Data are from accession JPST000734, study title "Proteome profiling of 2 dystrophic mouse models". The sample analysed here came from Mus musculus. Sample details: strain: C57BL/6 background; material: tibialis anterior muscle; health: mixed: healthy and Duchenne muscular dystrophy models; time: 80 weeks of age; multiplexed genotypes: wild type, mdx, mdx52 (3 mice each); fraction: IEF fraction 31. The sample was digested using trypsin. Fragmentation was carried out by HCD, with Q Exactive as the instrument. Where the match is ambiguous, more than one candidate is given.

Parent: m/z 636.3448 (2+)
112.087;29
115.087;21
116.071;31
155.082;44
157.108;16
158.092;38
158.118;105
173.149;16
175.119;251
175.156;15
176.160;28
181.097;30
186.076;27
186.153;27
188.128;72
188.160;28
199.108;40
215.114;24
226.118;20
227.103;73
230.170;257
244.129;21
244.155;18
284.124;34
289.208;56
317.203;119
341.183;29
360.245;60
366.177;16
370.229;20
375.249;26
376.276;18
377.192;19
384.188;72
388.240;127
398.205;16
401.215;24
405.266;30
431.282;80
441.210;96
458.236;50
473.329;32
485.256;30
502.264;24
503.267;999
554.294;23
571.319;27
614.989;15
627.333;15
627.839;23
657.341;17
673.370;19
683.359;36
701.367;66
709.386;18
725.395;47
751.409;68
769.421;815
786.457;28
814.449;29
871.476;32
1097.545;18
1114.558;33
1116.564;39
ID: [TMT6plex]-SADPTLGPER
Probability: 0.99
PTMs: a TMT 6/10/11-plex tag on the N-terminus
Monoisotopic mass: 1270.6720 Da
Error: +2.4 ppm
Share of listed intensity explained: 80%
Backbone bonds with an ion: 7 of 9
Taxon: Mus musculus
Observed mass: 1270.675 Da
Peak identities: 175.119 = y1 | 401.215 = y3 | 458.236 = y4 | 571.319 = y5 | 769.421 = y7 | 317.203 = b1 | 388.240 = b2 | 503.267 = b3 | 701.367 = b5 | 814.449 = b6 | 871.476 = b7 | 157.108 = y1-18 | 158.092 = y1-17 | 384.188 = y3-17 | 441.210 = y4-17 | 554.294 = y5-17 | 751.409 = y7-18 | 370.229 = b2-18 | 485.256 = b3-18 | 683.359 = b5-18 | 289.208 = a1 | 360.245 = a2 | 673.370 = a5 | 786.457 = a6 | 627.333 = parent-18(2+) | 155.082 = internal GP | 181.097 = internal PT-18 | 199.108 = internal PT | 227.103 = internal PE | 284.124 = internal ADP | 112.087 = imm. R-17 | 230.170 = whole tag | 627.839 = parent-18(2+) 13C